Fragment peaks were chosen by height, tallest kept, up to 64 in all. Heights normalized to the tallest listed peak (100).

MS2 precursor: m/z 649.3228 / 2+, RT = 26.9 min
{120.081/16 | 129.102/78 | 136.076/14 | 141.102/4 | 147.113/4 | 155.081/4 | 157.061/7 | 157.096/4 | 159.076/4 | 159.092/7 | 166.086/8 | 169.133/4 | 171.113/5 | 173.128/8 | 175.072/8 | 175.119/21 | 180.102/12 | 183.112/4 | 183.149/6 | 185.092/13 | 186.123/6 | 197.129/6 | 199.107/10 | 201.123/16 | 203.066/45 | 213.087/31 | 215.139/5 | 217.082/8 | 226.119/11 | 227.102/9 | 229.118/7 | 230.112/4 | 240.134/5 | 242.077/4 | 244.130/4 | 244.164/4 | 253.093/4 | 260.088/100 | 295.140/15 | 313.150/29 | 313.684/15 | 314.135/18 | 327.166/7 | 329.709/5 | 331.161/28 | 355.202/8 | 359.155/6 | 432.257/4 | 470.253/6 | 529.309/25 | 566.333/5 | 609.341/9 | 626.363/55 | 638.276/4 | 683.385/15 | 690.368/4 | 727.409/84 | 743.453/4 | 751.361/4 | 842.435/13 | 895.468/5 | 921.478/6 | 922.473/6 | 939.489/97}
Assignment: SDGVPDTPPGLSR
Match confidence: 99%
Modifications: none
Elemental formula: C54H88N16O21
Theoretical neutral mass: 1296.6310 Da
Error: +0.0 ppm
Share of listed intensity explained: 75%
Bond coverage: 9 of 12
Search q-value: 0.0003
Observed mass: 1296.631 Da
Order not shown by the fragments: S1-D2, G10-S12
Assigned peaks: 129.102 internal GV-CO, 155.081 internal PG, 157.096 internal GV, 169.133 internal VP-CO, 171.113 internal GL, 173.128 internal LS-CO, 175.072 a2, 175.119 y1, 183.112 internal LS-H2O, 185.092 internal PD-CO, 197.129 internal VP, 199.107 internal TP, 201.123 internal LS, 203.066 b2, 213.087 internal PD, 217.082 internal DT, 242.077 b3-H2O, 260.088 b3, 313.684 y6++, 314.135 internal PDT, 331.161 a4, 355.202 y7-H2O++, 359.155 b4, 432.257 y4, 470.253 y9++, 529.309 y5, 609.341 y6-NH3, 626.363 y6, 727.409 y7, 842.435 y8, 921.478 y9-H2O, 939.489 y9

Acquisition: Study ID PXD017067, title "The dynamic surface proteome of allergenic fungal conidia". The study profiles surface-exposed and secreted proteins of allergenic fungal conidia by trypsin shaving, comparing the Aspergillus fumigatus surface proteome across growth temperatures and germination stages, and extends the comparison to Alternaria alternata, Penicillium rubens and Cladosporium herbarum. Recorded for this sample: organism: Alternaria alternata; material: resting conidia. For digestion, trypsin was used. Acquisition instrument: Q Exactive.